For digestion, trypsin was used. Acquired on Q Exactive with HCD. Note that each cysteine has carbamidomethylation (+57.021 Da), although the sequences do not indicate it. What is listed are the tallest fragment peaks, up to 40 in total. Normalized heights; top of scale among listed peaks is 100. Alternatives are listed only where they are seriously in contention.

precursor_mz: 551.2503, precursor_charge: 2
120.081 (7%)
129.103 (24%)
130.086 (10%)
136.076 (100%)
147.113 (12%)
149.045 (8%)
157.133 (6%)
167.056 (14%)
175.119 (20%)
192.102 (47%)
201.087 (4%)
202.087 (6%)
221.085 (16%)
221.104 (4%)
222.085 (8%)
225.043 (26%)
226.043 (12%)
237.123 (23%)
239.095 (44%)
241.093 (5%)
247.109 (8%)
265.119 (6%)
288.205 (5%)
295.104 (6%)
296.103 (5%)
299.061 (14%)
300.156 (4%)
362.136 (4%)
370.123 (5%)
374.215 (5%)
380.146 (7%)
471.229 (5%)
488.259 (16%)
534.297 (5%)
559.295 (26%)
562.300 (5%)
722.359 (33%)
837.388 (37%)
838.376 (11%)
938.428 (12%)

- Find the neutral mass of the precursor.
  Result 1100.486 Da; calc: (m/z − 1.00728) × 2.

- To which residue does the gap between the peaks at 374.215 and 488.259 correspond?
  The observed gap, 114.044, agrees with the residue mass of asparagine (N), 114.043.

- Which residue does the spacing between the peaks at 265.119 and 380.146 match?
  Peak-to-peak difference 115.027; matches asparagine (N) with deamidation, residue mass 115.027.

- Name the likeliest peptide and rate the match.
  YTN(deam)YANQAR
Conf.: firm

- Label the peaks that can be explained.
  136.076 (immonium Y), 175.119 (y1+), 237.123 (a2+), 247.109 (b2-H2O+), 265.119 (b2+), 362.136 (b3-H2O+), 374.215 (y3+), 380.146 (b3+), 471.229 (y4-NH3+), 488.259 (y4+), 559.295 (y5+), 722.359 (y6+), 837.388 (y7+), 938.428 (y8+)

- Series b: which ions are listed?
  b2 and b3.

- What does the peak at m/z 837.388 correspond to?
  m/z 837.388 represents y7+, namely the last 7 residues (NYANQAR), charge 1+.

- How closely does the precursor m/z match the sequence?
  Calculated m/z: 551.2516; error: -2.4 ppm.

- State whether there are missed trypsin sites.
  Count: 0.